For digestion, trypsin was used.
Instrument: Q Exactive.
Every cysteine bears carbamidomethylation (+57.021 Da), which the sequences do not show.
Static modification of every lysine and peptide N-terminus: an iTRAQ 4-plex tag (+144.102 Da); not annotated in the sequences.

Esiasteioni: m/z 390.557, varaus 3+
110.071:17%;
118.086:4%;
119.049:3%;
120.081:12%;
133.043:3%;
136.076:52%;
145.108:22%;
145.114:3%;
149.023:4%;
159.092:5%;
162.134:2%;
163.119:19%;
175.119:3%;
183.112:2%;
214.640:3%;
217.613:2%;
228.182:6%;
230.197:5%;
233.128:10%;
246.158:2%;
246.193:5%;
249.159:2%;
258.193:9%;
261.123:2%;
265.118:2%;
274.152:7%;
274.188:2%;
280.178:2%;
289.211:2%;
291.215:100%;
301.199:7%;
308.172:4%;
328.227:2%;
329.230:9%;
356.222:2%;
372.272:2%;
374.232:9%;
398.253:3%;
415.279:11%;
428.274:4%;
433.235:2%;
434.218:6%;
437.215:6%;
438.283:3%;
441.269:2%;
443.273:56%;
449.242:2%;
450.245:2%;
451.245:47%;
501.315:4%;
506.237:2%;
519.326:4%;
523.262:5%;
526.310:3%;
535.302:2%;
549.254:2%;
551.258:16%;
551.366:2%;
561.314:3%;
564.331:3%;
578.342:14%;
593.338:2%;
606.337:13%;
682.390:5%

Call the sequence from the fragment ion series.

Precursor m/z = 390.557, charge = 3+, neutral mass = 1168.649 Da.

y series | from C-terminus | start H2O + H+ (19.018):
y1 291.215: +272.197 = K(+144.10)
y2 451.245: +160.030 = C(+57.02)
y3 564.331: +113.086 = L/I
Going from the last y ion to the whole peptide (MH+): 605.33 = a gap (residues unknown)

b ladder (N-terminus first), start = proton (1.007):
b1 258.193: +257.186 = L/I with the terminal +144.10
b2 329.230: +71.037 = A
b3 443.273: +114.043 = N
b4 606.337: +163.064 = Y
Last b ion to whole peptide (MH+, less water): 545.31 = a gap (residues unknown)

Match = LANYLCK, mass (calc.) = 1168.652 Da. The ladders do not distinguish L from I.

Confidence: 99%
Peak annotations:
y_1	291.215
b_3	443.273
Y immonium	136.076
y_2	451.245
tag ion	145.108
a_4	578.342
b_4	606.337
a_3	415.279
b_1	258.193
b_2	329.230
y_3-NH3^2	274.152
y_2-NH3	434.218
a_1	230.197
y_3	564.331
C(cam) immonium	133.043
y_1-NH3	274.188
y_2-NH3^2	217.613
y_2-H2O	433.235